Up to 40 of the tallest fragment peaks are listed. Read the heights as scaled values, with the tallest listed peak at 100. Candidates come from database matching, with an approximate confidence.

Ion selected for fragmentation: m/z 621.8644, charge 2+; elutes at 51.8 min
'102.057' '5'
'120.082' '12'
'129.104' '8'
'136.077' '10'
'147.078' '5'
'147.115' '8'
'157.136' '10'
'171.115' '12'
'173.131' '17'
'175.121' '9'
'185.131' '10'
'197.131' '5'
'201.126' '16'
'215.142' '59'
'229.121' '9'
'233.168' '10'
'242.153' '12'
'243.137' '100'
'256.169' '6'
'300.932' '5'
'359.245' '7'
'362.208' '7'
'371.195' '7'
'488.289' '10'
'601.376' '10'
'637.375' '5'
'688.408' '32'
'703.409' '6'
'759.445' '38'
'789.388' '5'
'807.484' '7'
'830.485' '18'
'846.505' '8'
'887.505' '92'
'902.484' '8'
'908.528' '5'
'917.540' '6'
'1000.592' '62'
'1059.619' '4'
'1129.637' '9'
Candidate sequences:
1. IEIGAASLELAR (very strong, 99%)
Modifications: none; Calculated mass: 1241.6980 Da; Cleavages seen: 10 of 11; Residues the ladder does not order: L10-A11
Fragment matches: 175.121 (y1) | 359.245 (y3) | 488.289 (y4) | 601.376 (y5) | 688.408 (y6) | 759.445 (y7) | 830.485 (y8) | 887.505 (y9) | 1000.592 (y10) | 1129.637 (y11) | 243.137 (b2) | 215.142 (a2) | 171.115 (internal IG) | 173.131 (internal SL-CO) | 201.126 (internal SL) | 242.153 (internal IGA) | 371.195 (internal EIGA) | 102.057 (immonium E)
Likely also present: ALAAAGLEVTSIK [z=2] - 147.115 (y1) | 185.131 (b2) | 256.169 (b3) | 846.505 (y8) | 917.540 (y9) | 1059.619 (y11)

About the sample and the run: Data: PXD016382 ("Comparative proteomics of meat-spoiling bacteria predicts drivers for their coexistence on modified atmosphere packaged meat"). Protein digestion was performed with trypsin. The fragmentation method was HCD, and the measurements were made on Q Exactive HF-X.